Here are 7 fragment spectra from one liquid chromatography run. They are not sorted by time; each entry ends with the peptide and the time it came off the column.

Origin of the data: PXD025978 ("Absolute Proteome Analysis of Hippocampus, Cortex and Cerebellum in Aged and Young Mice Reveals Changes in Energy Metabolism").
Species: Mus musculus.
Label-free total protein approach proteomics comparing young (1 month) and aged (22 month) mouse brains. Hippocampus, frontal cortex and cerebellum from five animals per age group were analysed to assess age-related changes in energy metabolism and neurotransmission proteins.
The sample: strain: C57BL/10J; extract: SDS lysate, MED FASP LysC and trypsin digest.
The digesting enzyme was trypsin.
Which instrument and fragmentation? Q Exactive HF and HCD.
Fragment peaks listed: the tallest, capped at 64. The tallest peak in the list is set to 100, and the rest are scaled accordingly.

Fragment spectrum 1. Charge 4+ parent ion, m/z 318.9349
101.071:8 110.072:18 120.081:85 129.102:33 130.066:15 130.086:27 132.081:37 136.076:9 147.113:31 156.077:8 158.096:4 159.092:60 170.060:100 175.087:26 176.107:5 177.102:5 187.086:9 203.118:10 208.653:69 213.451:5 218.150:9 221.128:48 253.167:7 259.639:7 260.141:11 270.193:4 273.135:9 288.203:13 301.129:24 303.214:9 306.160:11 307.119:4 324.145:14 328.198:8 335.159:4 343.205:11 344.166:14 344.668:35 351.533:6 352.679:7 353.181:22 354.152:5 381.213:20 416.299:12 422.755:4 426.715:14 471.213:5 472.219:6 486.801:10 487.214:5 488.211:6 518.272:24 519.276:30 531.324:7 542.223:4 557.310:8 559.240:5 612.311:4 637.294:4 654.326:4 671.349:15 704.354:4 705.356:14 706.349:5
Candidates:
- WNARITDLRK: 99%
Marked peaks:
y1-H2O: 129.102
y1-NH3: 130.086
y1: 147.113
Imm-W: 159.092
y3^2: 208.653
a2: 273.135
b2: 301.129
y2: 303.214
b3-H2O: 354.152
y3: 416.299
y8^2: 486.801
y4: 531.324
Elution time: 41.7 minutes

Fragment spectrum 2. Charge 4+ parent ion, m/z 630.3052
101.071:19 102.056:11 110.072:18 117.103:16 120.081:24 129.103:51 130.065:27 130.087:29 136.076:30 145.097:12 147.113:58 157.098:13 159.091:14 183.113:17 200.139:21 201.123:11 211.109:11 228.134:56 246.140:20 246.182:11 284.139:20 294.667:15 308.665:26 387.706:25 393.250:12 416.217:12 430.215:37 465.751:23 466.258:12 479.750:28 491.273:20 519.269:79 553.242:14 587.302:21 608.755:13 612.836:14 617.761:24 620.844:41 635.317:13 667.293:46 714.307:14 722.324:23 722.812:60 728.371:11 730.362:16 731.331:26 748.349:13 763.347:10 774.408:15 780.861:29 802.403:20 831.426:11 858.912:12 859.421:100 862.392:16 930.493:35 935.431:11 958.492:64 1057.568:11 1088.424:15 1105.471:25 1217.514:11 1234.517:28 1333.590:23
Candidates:
- ARQYPWGVVQVENENHCDFVK: 99%
Marked peaks:
Imm-Q: 101.071
Imm-E: 102.056
Imm-H: 110.072
Imm-F: 120.081
y1-H2O: 129.103
y1-NH3: 130.087
Imm-Y: 136.076
y1: 147.113
int GV: 157.098
Imm-W: 159.091
int VQ-CO: 200.139
int VQ: 228.134
y2: 246.182
int PW: 284.139
b5^2: 308.665
y3: 393.250
b7^2: 430.215
b8^2: 479.750
a4: 491.273
b4: 519.269
y9^2: 553.242
y10-H2O^2: 608.755
y10^2: 617.761
y11^2: 667.293
y12-H2O^2: 722.324
y12-NH3^2: 722.812
y12^2: 731.331
y6: 748.349
a6: 774.408
y13^2: 780.861
b6: 802.403
a7: 831.426
y15^2: 858.912
b7: 859.421
y7: 862.392
a8: 930.493
b8: 958.492
b9: 1057.568
y9: 1105.471
y10: 1234.517
y11: 1333.590
Elution time: 74.6 minutes

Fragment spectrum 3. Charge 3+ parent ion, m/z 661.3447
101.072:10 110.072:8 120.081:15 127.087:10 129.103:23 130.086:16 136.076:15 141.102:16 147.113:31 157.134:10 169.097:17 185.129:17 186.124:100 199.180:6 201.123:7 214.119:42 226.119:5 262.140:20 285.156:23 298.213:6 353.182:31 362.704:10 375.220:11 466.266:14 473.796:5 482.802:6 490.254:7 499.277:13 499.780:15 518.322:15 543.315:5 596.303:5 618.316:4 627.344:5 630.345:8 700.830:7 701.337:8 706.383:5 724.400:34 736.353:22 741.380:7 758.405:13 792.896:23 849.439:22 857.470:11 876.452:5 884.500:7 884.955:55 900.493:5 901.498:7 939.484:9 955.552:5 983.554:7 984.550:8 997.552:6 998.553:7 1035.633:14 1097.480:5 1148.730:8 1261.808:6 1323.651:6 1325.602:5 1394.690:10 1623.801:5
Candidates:
- NVALLAYNRWYQDLDK: 99%
Marked peaks:
Imm-Q: 101.072
y1-H2O: 129.103
y1-NH3: 130.086
Imm-Y: 136.076
y1: 147.113
int AL-CO: 157.134
int AL: 185.129
a2: 186.124
b2: 214.119
y2: 262.140
b3: 285.156
int ALL: 298.213
y3: 375.220
y4: 490.254
b9-NH3^2: 499.780
y5: 618.316
y10^2: 700.830
y10^2 M+1: 701.337
y11^2: 736.353
y12^2: 792.896
y13^2: 849.439
y14^2: 884.955
b9-H2O: 997.552
b9-H2O M+1: 998.553
Elution time: 91.4 minutes

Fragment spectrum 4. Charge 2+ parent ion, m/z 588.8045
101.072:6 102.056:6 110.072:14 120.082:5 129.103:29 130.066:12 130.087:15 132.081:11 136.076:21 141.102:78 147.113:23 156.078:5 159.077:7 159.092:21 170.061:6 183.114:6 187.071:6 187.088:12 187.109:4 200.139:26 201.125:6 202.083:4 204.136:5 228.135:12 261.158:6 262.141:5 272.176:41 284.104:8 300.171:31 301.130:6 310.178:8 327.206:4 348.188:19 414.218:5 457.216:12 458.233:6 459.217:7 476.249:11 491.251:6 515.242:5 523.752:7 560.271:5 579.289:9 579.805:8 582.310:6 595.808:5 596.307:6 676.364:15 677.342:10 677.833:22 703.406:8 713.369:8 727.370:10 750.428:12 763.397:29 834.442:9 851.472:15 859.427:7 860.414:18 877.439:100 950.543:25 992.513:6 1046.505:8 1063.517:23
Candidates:
- IWNSSLQSNK: 99%
Marked peaks:
Imm-Q: 101.072
y1-H2O: 129.103
y1-NH3: 130.087
y1: 147.113
Imm-W: 159.092
int SL-H2O: 183.114
int SL: 201.125
int NS: 202.083
y2: 261.158
a2: 272.176
b2: 300.171
int WN: 301.130
y3: 348.188
b3: 414.218
y4-H2O: 458.233
y4-NH3: 459.217
y4: 476.249
y9-NH3^2: 523.752
precursor-H2O^2: 579.805
y6: 676.364
y7: 763.397
y8-H2O: 859.427
y8-NH3: 860.414
y8: 877.439
y9: 1063.517
Elution time: 40.5 minutes

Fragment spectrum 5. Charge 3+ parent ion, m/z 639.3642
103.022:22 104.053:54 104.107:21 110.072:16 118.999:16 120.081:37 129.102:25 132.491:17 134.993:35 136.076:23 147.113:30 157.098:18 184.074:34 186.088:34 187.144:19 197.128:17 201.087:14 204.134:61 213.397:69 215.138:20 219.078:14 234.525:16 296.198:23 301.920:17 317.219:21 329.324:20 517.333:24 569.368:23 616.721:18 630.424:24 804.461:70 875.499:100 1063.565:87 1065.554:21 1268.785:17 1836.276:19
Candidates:
- ITVVGVGQVGMACAISILGK: 99%
Marked peaks:
Imm-M: 104.053
y1-H2O: 129.102
y1: 147.113
int VG: 157.098
int GQ: 186.088
a2: 187.144
b2-H2O: 197.128
y2: 204.134
b2: 215.138
b3-H2O: 296.198
y3: 317.219
y5: 517.333
b6: 569.368
y6: 630.424
y8: 804.461
y9: 875.499
y11: 1063.565
Elution time: 107.4 minutes

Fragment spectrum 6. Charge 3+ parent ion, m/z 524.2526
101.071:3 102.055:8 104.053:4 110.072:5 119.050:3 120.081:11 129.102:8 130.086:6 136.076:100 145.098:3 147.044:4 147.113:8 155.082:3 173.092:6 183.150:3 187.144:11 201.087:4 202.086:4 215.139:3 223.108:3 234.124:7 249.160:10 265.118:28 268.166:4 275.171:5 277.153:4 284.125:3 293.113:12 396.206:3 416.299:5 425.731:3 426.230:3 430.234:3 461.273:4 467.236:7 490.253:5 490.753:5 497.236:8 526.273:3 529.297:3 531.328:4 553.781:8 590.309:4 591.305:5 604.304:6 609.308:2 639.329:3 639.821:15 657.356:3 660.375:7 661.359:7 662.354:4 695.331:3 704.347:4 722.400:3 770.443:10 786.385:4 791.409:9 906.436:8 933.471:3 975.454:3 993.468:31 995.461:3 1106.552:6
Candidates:
- YEATISDMEDRLK: 99%
Marked peaks:
Imm-E: 102.055
Imm-M: 104.053
y1-H2O: 129.102
y1-NH3: 130.086
Imm-Y: 136.076
int AT-CO: 145.098
y1: 147.113
int AT-H2O: 155.082
int AT: 173.092
int TI-CO: 187.144
int EA: 201.087
int TI: 215.139
a2: 265.118
b2: 293.113
y6^2: 396.206
y3: 416.299
y8^2: 497.236
y4: 531.328
y9^2: 553.781
y10^2: 604.304
y11^2: 639.821
y5: 660.375
y12^2: 704.347
y6: 791.409
y7: 906.436
y8-H2O: 975.454
y8: 993.468
y9: 1106.552
Probably mixed in: ERHVSIQEAESYAESVGAK/4 at m/z 523.26, with y3 275.171, y5 461.273, b5 609.308, b6 722.400
Elution time: 62.6 minutes

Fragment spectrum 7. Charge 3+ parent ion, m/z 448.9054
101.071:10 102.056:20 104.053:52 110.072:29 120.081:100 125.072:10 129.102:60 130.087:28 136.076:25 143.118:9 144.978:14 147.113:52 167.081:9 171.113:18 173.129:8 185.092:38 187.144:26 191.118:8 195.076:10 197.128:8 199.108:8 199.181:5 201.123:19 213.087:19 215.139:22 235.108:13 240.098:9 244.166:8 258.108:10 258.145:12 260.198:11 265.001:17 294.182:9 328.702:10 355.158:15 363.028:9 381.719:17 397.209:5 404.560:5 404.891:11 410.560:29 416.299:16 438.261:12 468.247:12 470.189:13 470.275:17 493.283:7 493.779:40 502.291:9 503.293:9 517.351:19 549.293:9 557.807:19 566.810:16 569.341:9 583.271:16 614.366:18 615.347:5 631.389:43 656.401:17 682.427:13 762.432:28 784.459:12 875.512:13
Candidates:
- DPEQLMNTLRK: 99%
Marked peaks:
Imm-Q: 101.071
Imm-E: 102.056
Imm-M: 104.053
y1-H2O: 129.102
y1-NH3: 130.087
y1: 147.113
a2: 185.092
int TL-CO: 187.144
b2-H2O: 195.076
int TL-H2O: 197.128
b2: 213.087
int TL: 215.139
int EQ-H2O: 240.098
int EQ: 258.108
y6^2: 381.719
y10^3: 410.560
y3: 416.299
y7^2: 438.261
int PEQL: 468.247
b4: 470.189
y8-H2O^2: 493.283
y8-NH3^2: 493.779
y8^2: 502.291
y4: 517.351
y9-H2O^2: 557.807
y9^2: 566.810
b5: 583.271
y5-NH3: 614.366
y5: 631.389
y6: 762.432
y7: 875.512
Elution time: 62.5 minutes